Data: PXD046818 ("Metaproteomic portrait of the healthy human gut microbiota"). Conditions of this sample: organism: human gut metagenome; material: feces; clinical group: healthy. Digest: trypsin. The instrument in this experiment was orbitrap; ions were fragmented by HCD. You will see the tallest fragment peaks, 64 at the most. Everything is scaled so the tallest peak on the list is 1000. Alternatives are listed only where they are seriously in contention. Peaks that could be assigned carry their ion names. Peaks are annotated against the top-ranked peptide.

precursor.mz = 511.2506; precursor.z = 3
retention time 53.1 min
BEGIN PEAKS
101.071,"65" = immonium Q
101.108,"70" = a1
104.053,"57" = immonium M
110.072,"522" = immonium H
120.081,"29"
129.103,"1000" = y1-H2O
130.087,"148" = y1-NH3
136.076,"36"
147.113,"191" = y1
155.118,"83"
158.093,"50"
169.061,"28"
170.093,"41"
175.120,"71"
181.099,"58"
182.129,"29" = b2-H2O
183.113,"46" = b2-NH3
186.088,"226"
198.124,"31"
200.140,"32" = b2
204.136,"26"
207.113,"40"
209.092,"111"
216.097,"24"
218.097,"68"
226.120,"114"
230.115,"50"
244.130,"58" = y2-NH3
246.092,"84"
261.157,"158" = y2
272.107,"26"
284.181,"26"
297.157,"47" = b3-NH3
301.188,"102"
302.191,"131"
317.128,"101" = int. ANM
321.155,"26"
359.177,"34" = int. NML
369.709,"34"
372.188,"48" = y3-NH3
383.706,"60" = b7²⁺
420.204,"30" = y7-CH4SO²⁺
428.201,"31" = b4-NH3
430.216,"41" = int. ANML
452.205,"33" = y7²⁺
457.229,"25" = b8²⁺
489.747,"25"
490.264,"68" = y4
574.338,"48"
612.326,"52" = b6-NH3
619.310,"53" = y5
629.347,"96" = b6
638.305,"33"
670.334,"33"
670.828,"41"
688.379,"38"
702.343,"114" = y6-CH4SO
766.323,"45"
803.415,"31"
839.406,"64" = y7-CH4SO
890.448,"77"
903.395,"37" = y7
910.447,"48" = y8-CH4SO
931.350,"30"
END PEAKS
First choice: KANMLAHM[+15.9949]ETQNK
Chance of being right: 99%
Modified residues: oxidation on M8 | Calculated monoisotopic mass: 1530.7283 Da | Backbone bonds with an ion: 7 of 12 | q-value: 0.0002 | Precursor neutral mass: 1530.730 Da | Residues the ladder does not order: K1-A2, N3-A6, T10-Q11